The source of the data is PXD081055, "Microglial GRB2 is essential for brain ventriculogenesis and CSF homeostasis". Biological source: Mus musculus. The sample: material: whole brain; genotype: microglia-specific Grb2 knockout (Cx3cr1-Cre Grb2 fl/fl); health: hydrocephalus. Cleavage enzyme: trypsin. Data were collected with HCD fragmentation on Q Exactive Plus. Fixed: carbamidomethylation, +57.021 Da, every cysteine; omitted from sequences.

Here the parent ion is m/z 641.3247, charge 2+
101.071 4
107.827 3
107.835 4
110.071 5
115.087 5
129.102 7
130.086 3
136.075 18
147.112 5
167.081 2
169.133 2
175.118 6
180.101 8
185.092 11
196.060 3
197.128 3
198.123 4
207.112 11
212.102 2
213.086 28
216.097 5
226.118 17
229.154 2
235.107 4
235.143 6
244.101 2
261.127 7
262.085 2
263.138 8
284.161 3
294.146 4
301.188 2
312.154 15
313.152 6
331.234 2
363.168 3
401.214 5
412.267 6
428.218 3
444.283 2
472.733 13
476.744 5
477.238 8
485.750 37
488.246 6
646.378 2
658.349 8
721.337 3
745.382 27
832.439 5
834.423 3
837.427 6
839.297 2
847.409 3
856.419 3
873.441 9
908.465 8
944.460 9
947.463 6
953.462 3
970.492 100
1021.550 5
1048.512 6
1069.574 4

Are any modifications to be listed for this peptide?
Nope.

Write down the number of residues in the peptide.
12 residues in total.

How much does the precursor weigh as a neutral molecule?
1280.635 Da, from (m/z − 1.00728) × 2.

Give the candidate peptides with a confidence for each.
DPVPQSGLSPER
Confidence: 99%

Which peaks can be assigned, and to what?
imm. Q at 101.071; internal-PV-CO at 169.133; y1 at 175.118; a2 at 185.092; internal-PV at 197.128; internal-PQ-CO at 198.123; b2 at 213.086; internal-QS at 216.097; internal-PQ at 226.118; a3 at 284.161; b3-H2O at 294.146; b3 at 312.154; internal-PQS at 313.152; y3 at 401.214; y8-H2O++ at 428.218; y9-H2O++ at 476.744; y9-NH3++ at 477.238; y9++ at 485.750; y4 at 488.246; y6 at 658.349; y7 at 745.382; y8-NH3 at 856.419; y8 at 873.441; y9-NH3 at 953.462; y9 at 970.492

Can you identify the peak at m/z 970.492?
The signal at m/z 970.492 is annotated y9: the last 9 residues (PQSGLSPER), charge 1+.